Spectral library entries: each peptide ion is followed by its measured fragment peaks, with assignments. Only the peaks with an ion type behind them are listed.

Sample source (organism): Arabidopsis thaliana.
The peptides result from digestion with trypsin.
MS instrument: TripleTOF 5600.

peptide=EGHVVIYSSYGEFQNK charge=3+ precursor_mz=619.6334
120.083 32 F immonium
129.103 8 y1-H2O
136.076 54 Y immonium
147.113 13 y1
261.154 26 y2
306.119 11 b3-H2O
324.132 54 b3
372.190 27 y3-NH3
389.216 11 y3
395.201 20 a4
423.198 24 b4
504.267 24 b5-H2O
522.270 44 b5
536.278 32 y4
635.351 27 b6
722.343 100 y6
798.407 24 b7
867.424 13 b8-H2O
885.415 27 y7
954.462 32 b9-H2O
972.448 27 y8
1059.461 14 y9
1117.520 5 b10-H2O
Est. probability: 0.99

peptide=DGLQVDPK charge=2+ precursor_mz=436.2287
129.103 20 y1-H2O
130.089 16 y1-NH3
147.112 14 y1
173.055 10 b2
226.156 28 y2-H2O
242.148 12 internal-LQ
244.165 100 y2
286.139 14 b3
343.159 12 internal-QVD
458.266 10 y4
513.267 8 b5
569.289 6 y5-NH3
586.321 36 y5
628.292 8 b6
Est. probability: 0.99

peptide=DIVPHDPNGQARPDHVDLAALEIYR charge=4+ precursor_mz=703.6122
110.074 30 H immonium
175.116 7 y1
185.128 13 internal-LA
201.126 67 a2
229.119 60 b2
235.120 60 internal-PH
253.092 37 internal-HD
328.192 17 b3
338.181 10 y2
350.147 53 internal-PHD
451.270 46 y3
562.294 14 b5
580.309 60 y4
683.347 17 b19^3+
693.392 61 y5
764.421 100 y6
828.755 50 y22^3+
835.474 85 y7
948.548 54 y8
1059.557 10 y19-NH3^2+
1063.569 73 y9
1125.568 27 y20^2+
1162.652 13 y10
1299.701 26 y11
1649.780 15 b15
2135.089 51 y19
Est. probability: 0.99

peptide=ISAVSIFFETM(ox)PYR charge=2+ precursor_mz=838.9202
183.111 8 b2-H2O
254.148 19 b3-H2O
272.163 13 b3
435.236 22 y3
440.247 8 b5-H2O
571.343 13 b6
582.273 16 y4
683.325 24 y5
700.412 8 b7-H2O
812.359 30 y6
829.918 9 precursor-H2O^2+
959.427 41 y7
1042.502 37 y8-CH4SO
1106.498 100 y8
1155.587 10 y9-CH4SO
1219.569 28 y9
1242.616 37 b11
1288.596 5 y10-H2O
1306.616 69 y10
1405.682 8 y11
Est. probability: 0.99

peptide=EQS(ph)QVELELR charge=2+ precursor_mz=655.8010
175.121 10 y1
271.177 10 y2-NH3
288.204 66 y2
417.243 26 y3
530.326 43 y4
535.161 10 b4-H2O
641.358 23 y5-H2O
659.377 100 y5
758.438 60 y6
868.494 13 y7-H2O
869.475 30 y7-NH3
876.353 10 b7-H2O
886.496 23 y7
955.526 46 y8-H3PO4
1036.483 7 y8-NH3
1053.500 10 y8
Est. probability: 0.99

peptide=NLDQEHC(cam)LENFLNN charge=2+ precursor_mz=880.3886
120.083 6 F immonium
228.135 16 b2
230.076 19 y2-NH3
247.104 53 y2
343.165 12 b3
360.192 47 y3
403.169 6 internal-C(cam)LE
490.232 19 y4-NH3
621.311 9 y5
627.263 22 b10^2+
700.804 47 b11^2+
737.331 19 b6
757.336 12 b12^2+
814.372 31 b13^2+
814.857 16 y13-NH3^2+
871.873 34 precursor-NH3^2+
1010.432 9 b8
1122.449 12 b9-NH3
1139.485 34 b9
1236.504 16 b10-NH3
1253.521 90 b10
1382.574 9 b11-H2O
1383.566 22 b11-NH3
1400.577 91 b11
1417.623 6 y11
1513.665 100 b12
1515.630 9 y12-NH3
Est. probability: 0.99